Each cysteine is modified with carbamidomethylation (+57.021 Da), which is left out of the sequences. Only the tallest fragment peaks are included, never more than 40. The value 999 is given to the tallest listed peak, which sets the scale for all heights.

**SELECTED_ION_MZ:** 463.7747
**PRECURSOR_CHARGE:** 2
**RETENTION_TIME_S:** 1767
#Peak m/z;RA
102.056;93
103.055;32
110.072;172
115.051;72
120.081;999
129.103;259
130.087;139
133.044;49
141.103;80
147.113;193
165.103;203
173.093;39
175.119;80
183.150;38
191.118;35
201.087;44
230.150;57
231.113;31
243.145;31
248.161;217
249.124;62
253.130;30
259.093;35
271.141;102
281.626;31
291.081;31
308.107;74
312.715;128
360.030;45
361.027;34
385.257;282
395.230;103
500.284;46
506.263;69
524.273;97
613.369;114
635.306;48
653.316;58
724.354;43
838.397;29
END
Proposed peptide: AK[GG]LDPLR
Confidence: 90%
Chemical formula: C40H71N13O12
Calculated mass: 925.5345 Da
Mass error: +0.4 ppm
Share of listed intensity explained: 14%
Cleavages seen: 4 of 6
Precursor neutral mass: 925.535 Da
Identified fragments: 175.119 is y1 +R; 385.257 is y3 +PL; 500.284 is y4 +D; 613.369 is y5 +L; 524.273 is b4-H2O

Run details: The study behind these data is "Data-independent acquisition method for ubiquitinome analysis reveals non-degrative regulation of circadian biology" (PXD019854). The sample comes from Homo sapiens. Conditions of this sample: strain: U2OS; material: cells; treatment: MG132 (proteasome inhibitor); dose: 10 µM; time: 4 h; medium: DMEM with 10% fetal bovine serum; extract: diGly (K-ε-GG) antibody enrichment; fraction: pool P2. The proteins underwent trypsin digestion. Note that the data were acquired on Q Exactive with HCD fragmentation.